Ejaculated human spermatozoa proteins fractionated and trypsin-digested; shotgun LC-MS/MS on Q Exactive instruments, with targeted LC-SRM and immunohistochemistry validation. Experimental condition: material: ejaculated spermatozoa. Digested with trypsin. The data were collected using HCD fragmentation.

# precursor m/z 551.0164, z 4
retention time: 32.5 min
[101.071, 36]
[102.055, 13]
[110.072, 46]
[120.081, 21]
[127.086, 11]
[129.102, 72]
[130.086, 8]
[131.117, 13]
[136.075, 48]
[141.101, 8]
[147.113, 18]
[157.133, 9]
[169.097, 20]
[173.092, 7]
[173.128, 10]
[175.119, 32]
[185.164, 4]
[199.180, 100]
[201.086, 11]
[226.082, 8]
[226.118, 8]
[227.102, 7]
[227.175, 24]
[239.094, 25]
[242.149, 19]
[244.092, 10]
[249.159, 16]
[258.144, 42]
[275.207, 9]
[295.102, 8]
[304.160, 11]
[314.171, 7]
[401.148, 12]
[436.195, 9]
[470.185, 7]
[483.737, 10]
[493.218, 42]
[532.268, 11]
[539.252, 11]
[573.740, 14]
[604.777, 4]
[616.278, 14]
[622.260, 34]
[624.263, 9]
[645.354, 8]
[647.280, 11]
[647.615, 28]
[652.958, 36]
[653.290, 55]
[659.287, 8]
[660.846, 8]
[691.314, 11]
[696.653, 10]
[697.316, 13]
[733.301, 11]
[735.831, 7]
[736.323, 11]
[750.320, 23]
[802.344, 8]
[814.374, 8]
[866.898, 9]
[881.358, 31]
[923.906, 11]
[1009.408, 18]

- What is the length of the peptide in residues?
  It has 18 residues.

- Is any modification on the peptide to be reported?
  Yes, it carries carbamidomethylation on C17.

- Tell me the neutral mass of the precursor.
  Applying (m/z − 1.00728) × 4 yields 2200.036 Da.

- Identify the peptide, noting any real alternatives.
  LLQDKDQLTHQMQEGTC[Carbamidomethyl]R - very strong

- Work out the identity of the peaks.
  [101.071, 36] Q immonium
[102.055, 13] E immonium
[110.072, 46] H immonium
[120.081, 21] ?
[127.086, 11] ?
[129.102, 72] ?
[130.086, 8] ?
[131.117, 13] ?
[136.075, 48] ?
[141.101, 8] ?
[147.113, 18] ?
[157.133, 9] ?
[169.097, 20] ?
[173.092, 7] ?
[173.128, 10] ?
[175.119, 32] y1
[185.164, 4] ?
[199.180, 100] a2
[201.086, 11] ?
[226.082, 8] ?
[226.118, 8] ?
[227.102, 7] ?
[227.175, 24] b2
[239.094, 25] ?
[242.149, 19] ?
[244.092, 10] ?
[249.159, 16] ?
[258.144, 42] ?
[275.207, 9] ?
[295.102, 8] ?
[304.160, 11] ?
[314.171, 7] ?
[401.148, 12] ?
[436.195, 9] y3
[470.185, 7] ?
[483.737, 10] ?
[493.218, 42] y4
[532.268, 11] ?
[539.252, 11] ?
[573.740, 14] y9 2+
[604.777, 4] ?
[616.278, 14] y15 3+
[622.260, 34] y5
[624.263, 9] y10 2+
[645.354, 8] ?
[647.280, 11] ?
[647.615, 28] ?
[652.958, 36] ?
[653.290, 55] ?
[659.287, 8] ?
[660.846, 8] b11 2+
[691.314, 11] ?
[696.653, 10] y17 3+
[697.316, 13] ?
[733.301, 11] y6-NH3
[735.831, 7] y12-H2O 2+
[736.323, 11] y12-NH3 2+
[750.320, 23] y6
[802.344, 8] y13 2+
[814.374, 8] ?
[866.898, 9] ?
[881.358, 31] y7
[923.906, 11] y15 2+
[1009.408, 18] y8